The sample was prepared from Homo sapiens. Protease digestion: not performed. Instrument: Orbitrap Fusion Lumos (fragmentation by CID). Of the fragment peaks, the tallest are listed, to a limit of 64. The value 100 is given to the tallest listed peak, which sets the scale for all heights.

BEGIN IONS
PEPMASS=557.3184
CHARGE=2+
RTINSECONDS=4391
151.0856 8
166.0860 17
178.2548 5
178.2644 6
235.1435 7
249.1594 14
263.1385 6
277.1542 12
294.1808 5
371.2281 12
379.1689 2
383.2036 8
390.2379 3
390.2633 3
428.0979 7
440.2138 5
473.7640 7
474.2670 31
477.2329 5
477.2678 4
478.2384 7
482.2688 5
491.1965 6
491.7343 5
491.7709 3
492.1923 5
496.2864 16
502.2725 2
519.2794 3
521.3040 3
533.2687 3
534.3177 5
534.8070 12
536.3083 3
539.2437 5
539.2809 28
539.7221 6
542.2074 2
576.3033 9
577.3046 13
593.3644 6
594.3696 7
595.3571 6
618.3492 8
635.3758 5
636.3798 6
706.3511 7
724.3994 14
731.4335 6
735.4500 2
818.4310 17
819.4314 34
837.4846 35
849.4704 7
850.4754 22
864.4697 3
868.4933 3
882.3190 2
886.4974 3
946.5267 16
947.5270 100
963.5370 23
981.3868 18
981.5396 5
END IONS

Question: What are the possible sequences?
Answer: IYLEVIHNL (confident)

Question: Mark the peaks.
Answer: y3 at 383.2036, y4 at 496.2864, y5 at 595.3571, y6 at 724.3994, y7 at 837.4846, b2 at 277.1542, b3 at 390.2379, b4 at 519.2794, b5 at 618.3492, b6 at 731.4335, b7 at 868.4933, b8^2 at 491.7709, b7-H2O at 850.4754, a2 at 249.1594
Likely interfering peptide: VYDVVELKF, 2+, precursor 556.31. Ions: y1 at 166.0860, b2 at 263.1385, y2 at 294.1808, b4 at 477.2329, y4 at 536.3083, b5 at 576.3033, y5 at 635.3758, b7 at 818.4310, y7 at 849.4704, b8 at 946.5267